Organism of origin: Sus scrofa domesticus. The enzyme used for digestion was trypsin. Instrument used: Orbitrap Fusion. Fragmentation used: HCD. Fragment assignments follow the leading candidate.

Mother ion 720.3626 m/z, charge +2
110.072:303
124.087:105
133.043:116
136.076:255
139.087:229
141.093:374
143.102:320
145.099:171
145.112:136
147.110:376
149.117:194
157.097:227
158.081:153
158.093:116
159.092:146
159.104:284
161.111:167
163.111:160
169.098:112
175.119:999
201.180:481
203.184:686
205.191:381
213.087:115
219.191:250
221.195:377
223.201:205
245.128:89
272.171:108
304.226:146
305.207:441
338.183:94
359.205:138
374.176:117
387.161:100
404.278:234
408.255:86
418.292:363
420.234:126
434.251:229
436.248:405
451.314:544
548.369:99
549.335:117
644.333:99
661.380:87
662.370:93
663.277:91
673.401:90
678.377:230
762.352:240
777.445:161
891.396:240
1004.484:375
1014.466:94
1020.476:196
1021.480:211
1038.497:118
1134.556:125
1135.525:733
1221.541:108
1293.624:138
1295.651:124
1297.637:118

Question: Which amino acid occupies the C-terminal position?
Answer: R (arginine).

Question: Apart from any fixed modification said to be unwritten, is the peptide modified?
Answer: Yes. Reportable: an iTRAQ 8-plex tag on the N-terminus and carbamidomethylation on C6.

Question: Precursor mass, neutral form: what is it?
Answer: 1438.711 Da, from (m/z − 1.00728) × 2.

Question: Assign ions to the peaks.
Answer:
m/z 175.12: y1 +R
m/z 663.28: y5
m/z 762.35: y6 +V
m/z 891.40: y7 +E
m/z 1004.48: y8 +I
m/z 436.25: b1 +[+304.2054]-M
m/z 549.34: b2 +I
m/z 678.38: b3 +E
m/z 777.45: b4 +V
m/z 158.09: y1-NH3
m/z 387.16: y3-NH3
m/z 408.26: a1
m/z 133.04: immonium C(cam)

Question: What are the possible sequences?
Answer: [+304.2054]-MIEVVC[+57.0215]NDR (near certain, 98%)

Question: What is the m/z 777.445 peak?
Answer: mz=777.445; ion=b4; description=the first 4 residues (MIEV), charge 1+